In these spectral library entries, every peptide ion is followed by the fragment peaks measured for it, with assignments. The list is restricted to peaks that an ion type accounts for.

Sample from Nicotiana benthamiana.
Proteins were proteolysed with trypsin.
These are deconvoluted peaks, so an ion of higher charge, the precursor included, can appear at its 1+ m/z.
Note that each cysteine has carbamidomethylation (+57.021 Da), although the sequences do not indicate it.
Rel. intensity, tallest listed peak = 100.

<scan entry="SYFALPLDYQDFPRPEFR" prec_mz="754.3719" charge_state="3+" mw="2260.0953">
<mz_values>120.081 136.076 175.119 219.113 223.107 251.102 322.187 380.159 398.171 451.197 469.208 554.297 582.291 732.318 948.504 1354.651 1469.679 1582.765 1662.791 1679.815 1792.899 1863.936 2011.004</mz_values>
<intensity_values>5 2 1 3 9 7 4 1 10 2 7 1 1 3 9 11 3 3 4 100 15 16 13</intensity_values>
<label>"imm. F" "imm. Y" "y1+" "int. FA" "a2+" "b2+" "y2+" "b3-H2O+" "b3+" "b4-H2O+" "b4+" "a5+" "b5+" "int. PLDYQD" "y7+" "y10+" "y11+" "y12+" "y13-NH3+" "y13+" "y14+" "y15+" "y16+"</label>
</scan>
Chance of being right: 99%

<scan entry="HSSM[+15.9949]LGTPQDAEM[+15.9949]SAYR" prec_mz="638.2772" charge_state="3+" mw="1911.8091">
<mz_values>101.071 110.071 136.076 143.118 159.076 171.113 175.119 198.124 225.098 226.118 244.093 338.183 341.146 409.218 459.165 496.251 544.256 572.249 579.289 583.248 629.272 643.286 666.319 702.322 708.330 712.307 730.318 772.329 779.367 809.361 843.366 894.395 937.419 958.393 1022.458 1052.445 1068.432 1086.453 1119.510 1166.481 1183.503</mz_values>
<intensity_values>10 18 5 6 5 4 15 4 8 22 4 5 27 5 17 19 4 13 5 4 7 18 8 7 12 45 51 25 12 11 20 26 9 47 6 22 7 17 28 14 100</intensity_values>
<label>"imm. Q" "imm. H" "imm. Y" "int. LG-CO" "int. GT" "int. LG" "y1+" "int. PQ-CO" "b2+" "int. PQ" "int. QD" "y2+" "int. PQD" "y3+" "b4+" "y4+" "a5+" "b5+" "y5-CH4SO+" "y10-H2O++" "b6+" "y5+" "b7-CH4SO+" "a7+" "y6-CH4SO+" "b7-H2O+" "b7+" "y6+" "y7-CH4SO+" "b8-H2O+" "y7+" "y8-CH4SO+" "b9-H2O+" "y8+" "y9-CH4SO+" "b10-H2O+" "y9-H2O+" "y9+" "y10-CH4SO+" "y10-NH3+" "y10+"</label>
</scan>
Chance of being right: 99%

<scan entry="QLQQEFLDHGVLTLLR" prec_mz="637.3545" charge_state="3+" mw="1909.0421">
<mz_values>101.071 102.055 110.071 120.081 175.119 197.128 214.155 215.139 224.139 225.123 240.098 242.150 257.124 258.108 353.181 370.208 502.334 615.418 714.487 756.366 771.509 825.950 908.566 984.476 1023.594 1121.538 1136.679 1178.558 1277.627 1283.746 1394.777 1412.787 1523.823 1540.846 1650.893 1651.881 1668.906 1781.990</mz_values>
<intensity_values>40 6 29 22 19 49 38 6 12 15 12 16 6 6 27 9 21 36 15 6 69 16 73 25 47 10 36 23 6 64 24 55 100 46 24 93 34 13</intensity_values>
<label>"a1+" "imm. E" "imm. H" "imm. F" "y1+" "int. LT-H2O" "a2+" "int. LT" "b2-H2O+" "b2-NH3+" "int. QE-H2O" "b2+" "int. QQ" "int. QE" "b3-NH3+" "b3+" "y4+" "y5+" "y6+" "b6-H2O+" "y7+" "y14-H2O++" "y8+" "b8-H2O+" "y9+" "b9-H2O+" "y10+" "b10-H2O+" "b11-H2O+" "y11+" "y12-H2O+" "y12+" "y13-NH3+" "y13+" "y14-H2O+" "y14-NH3+" "y14+" "y15+"</label>
</scan>
Chance of being right: 99%